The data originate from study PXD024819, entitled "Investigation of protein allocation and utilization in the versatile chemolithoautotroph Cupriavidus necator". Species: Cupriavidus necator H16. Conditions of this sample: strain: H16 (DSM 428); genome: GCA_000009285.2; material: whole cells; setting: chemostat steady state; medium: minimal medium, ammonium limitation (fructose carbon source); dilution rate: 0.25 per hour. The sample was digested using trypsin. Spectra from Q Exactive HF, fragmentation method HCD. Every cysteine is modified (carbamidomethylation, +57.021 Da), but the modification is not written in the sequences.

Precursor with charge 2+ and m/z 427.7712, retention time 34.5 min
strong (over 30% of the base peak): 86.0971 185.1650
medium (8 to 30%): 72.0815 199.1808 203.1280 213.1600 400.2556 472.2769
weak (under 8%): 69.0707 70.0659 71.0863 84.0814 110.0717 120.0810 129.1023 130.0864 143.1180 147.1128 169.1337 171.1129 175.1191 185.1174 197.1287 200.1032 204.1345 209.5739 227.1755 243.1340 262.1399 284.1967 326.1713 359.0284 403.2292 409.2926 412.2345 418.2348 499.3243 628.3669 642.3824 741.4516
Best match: LVAVPLDK (good)
Molecular formula: C40H71N9O11
Error: +0.6 ppm
Share of listed intensity explained: 62%
Protein: Inorganic pyrophosphatase (ppa, Q0KDM7)
Protein positions: 106-113
Observed mass: 853.528 Da
Fragment ions: 147.1128 [y1] | 262.1399 [y2] | 472.2769 [y4] | 642.3824 [y6] | 741.4516 [y7] | 213.1600 [b2] | 284.1967 [b3] | 129.1023 [y1-H2O] | 130.0864 [y1-NH3] | 185.1650 [a2] | 143.1180 [int(VA-CO)] | 169.1337 [int(VP-CO)] | 171.1129 [int(VA)] | 197.1287 [int(VP)] | 326.1713 [int(PLD)] | 70.0659 [P immonium] | 72.0815 [V immonium] | 84.0814 [K-NH3 immonium] | 86.0971 [L/I immonium]